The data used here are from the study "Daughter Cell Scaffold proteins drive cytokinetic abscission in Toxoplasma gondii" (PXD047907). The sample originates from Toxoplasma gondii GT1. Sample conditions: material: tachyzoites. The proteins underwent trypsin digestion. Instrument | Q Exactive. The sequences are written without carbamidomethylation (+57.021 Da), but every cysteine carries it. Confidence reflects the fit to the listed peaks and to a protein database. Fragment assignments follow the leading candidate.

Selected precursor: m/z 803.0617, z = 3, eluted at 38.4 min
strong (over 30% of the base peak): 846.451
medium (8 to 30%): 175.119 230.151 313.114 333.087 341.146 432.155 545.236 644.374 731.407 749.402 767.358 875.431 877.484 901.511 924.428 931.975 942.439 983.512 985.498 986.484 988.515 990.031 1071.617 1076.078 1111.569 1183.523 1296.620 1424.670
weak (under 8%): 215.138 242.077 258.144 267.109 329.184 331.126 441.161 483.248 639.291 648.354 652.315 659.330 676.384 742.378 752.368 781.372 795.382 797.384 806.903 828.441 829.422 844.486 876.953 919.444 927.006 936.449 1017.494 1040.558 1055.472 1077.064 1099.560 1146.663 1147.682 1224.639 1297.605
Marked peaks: 175.12: y1; 267.11: HE internal; 333.09: b3; 432.16: b4; 483.25: y9-H2O²⁺; 545.24: b5; 648.35: y6; 742.38: y13²⁺; 749.40: y7; 781.37: b13²⁺; 795.38: b7; 797.38: prec-NH3³⁺; 806.90: y14²⁺; 828.44: y8-H2O; 829.42: y8-NH3; 846.45: y8; 875.43: y15²⁺; 924.43: b8; 931.98: y16²⁺; 983.51: y9; 988.52: y17²⁺; 1055.47: b9; 1111.57: y10; 1183.52: b10; 1296.62: b11; 1424.67: b12
Putative peptide: DGCVLLHEMQIQHPTASMIAR
ID confidence: 99%
PTMs: only the fixed ones; Formula: C101H167N31O31S3; Explained intensity: 52%; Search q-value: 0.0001; Species: Toxoplasma gondii; Order taken from the database: D1-C3, A16-A20